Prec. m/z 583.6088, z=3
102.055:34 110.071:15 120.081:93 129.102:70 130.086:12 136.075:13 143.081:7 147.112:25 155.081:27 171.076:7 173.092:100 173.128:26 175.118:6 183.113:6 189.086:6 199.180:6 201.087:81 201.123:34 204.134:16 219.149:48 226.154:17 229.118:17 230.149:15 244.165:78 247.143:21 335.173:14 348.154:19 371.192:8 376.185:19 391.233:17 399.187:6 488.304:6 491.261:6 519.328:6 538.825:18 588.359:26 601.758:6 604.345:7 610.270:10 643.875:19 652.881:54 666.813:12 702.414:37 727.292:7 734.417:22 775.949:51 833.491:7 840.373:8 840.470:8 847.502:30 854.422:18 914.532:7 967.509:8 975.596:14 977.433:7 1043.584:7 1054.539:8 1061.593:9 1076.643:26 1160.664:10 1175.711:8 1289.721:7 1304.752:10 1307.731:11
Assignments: y1 at 147.112 | y2 at 204.134 | y3 at 335.173 | y6 at 727.292 | y7 at 840.373 | y8 at 977.433 | y10++ at 610.270 | y11++ at 666.813 | y1-H2O at 129.102 | y1-NH3 at 130.086 | y10-NH3++ at 601.758 | b4-H2O at 399.187 | a1 at 102.055 | a2 at 189.086 | H immonium at 110.071
Candidate sequences:
1. ESSLLNQHIC[Cysteinyl]AVMGK, uncertain, 40%
2. another sequence or form, uncertain, 60%

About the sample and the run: The protease here was trypsin. MS used: Q Exactive HF-X.